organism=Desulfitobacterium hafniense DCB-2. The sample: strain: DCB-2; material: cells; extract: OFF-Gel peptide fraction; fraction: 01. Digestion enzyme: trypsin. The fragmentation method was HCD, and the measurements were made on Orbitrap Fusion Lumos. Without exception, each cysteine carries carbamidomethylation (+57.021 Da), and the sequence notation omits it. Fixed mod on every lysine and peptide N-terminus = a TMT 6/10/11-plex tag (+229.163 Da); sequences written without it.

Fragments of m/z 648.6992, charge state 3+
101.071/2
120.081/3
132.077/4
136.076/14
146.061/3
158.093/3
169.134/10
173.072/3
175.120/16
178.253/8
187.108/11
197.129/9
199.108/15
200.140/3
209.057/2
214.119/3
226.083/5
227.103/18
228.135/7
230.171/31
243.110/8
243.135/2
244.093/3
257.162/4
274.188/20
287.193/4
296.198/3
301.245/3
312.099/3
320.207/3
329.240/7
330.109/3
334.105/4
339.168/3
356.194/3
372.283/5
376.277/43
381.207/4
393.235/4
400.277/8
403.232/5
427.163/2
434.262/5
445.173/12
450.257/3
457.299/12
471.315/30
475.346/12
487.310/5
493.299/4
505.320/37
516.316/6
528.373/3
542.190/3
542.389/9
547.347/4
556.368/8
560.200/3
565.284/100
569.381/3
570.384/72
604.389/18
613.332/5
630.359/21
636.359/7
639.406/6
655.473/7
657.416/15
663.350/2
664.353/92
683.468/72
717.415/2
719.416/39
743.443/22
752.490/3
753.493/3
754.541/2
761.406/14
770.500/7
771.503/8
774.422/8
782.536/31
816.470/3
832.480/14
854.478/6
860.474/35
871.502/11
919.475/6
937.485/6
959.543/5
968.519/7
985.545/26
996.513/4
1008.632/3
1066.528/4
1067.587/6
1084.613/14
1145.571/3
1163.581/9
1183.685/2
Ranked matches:
  YGDVPVVNQLNLEVR (confidence 99%)
Elemental formula: C84[13C]4H143N22[15N]O26
Precursor error: +4.0 ppm
Bond coverage: 14 of 14
Species: Desulfitobacterium hafniense
Precursor neutral mass: 1943.076 Da
Fragment annotation: 175.120 [y1] | 274.188 [y2] | 403.232 [y3] | 516.316 [y4] | 630.359 [y5] | 743.443 [y6] | 871.502 [y7] | 985.545 [y8] | 1084.613 [y9] | 1183.685 [y10] | 393.235 [b1] | 450.257 [b2] | 565.284 [b3] | 664.353 [b4] | 761.406 [b5] | 860.474 [b6] | 959.543 [b7] | 158.093 [y1-NH3] | 257.162 [y2-NH3] | 613.332 [y5-NH3] | 854.478 [y7-NH3] | 968.519 [y8-NH3] | 1067.587 [y9-NH3] | 636.359 [a4] | 832.480 [a6] | 296.198 [int(VPV)] | 356.194 [int(NQL)] | 101.071 [imm. Q] | 136.076 [imm. Y] | 230.171 [cleaved tag]